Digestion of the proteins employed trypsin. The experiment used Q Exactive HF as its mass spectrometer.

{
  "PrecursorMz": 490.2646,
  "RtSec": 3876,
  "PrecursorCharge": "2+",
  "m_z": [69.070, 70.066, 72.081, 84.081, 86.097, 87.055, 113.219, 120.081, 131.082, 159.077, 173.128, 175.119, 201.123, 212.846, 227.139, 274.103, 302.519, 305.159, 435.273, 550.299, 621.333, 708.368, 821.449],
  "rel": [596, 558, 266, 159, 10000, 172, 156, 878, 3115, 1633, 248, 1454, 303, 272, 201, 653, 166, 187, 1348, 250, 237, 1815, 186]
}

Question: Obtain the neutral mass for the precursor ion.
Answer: The value is 978.515 Da, the product of (m/z − 1.00728) and 2.

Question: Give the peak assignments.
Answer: 175.12 -> y1+, 435.27 -> y3+, 550.30 -> y4+, 621.33 -> y5+, 708.37 -> y6+, 821.45 -> y7+, 159.08 -> b2+, 305.16 -> y2-NH3+, 131.08 -> a2+, 173.13 -> int IS-CO, 201.12 -> int IS, 274.10 -> int SAD, 86.10 -> Imm-L/I, 120.08 -> Imm-F

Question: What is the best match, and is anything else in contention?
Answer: SAISADLFR
How sure: 99%

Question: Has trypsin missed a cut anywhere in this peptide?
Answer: None.

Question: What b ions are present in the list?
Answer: b2.

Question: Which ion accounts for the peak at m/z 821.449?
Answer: Assignment for m/z 821.449: y7+, i.e. the last 7 residues (ISADLFR), charge 1+.